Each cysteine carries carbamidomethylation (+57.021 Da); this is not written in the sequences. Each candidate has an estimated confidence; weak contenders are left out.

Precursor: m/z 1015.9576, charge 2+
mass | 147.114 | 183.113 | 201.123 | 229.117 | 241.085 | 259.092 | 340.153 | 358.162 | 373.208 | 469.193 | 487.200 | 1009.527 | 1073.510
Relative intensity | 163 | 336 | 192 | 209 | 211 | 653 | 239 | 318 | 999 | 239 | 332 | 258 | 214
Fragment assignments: 147.114 y1, 201.123 a2, 229.117 b2, 259.092 internal EE, 340.153 b3-H2O, 358.162 b3, 373.208 y3, 469.193 b4-H2O, 487.200 b4, 1073.510 y9
Assignment: EVEEEVENPEM(+15.99)VDLPEK (prob. 90%)
PTMs: oxidation on M11 | Formula: C85H135N19O36S | Calculated mass: 2029.9038 Da | Explained intensity: 82% | Cleavages seen: 6 of 16 | Source protein: Metastasis-associated protein MTA1 (Mta1, Q8K4B0) | Residues: 82-98 | Taxon: Mus musculus | Measured neutral mass: 2029.901 Da

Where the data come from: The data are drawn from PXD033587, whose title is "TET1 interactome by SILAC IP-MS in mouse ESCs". Sample: Mus musculus. Conditions of this sample: material: embryonic stem cells; silac mix: Tet1 FLAG IP (light) vs empty vector IP (heavy). The digestion used trypsin. Instrument used: LTQ Orbitrap Velos. Fragmentation used: HCD.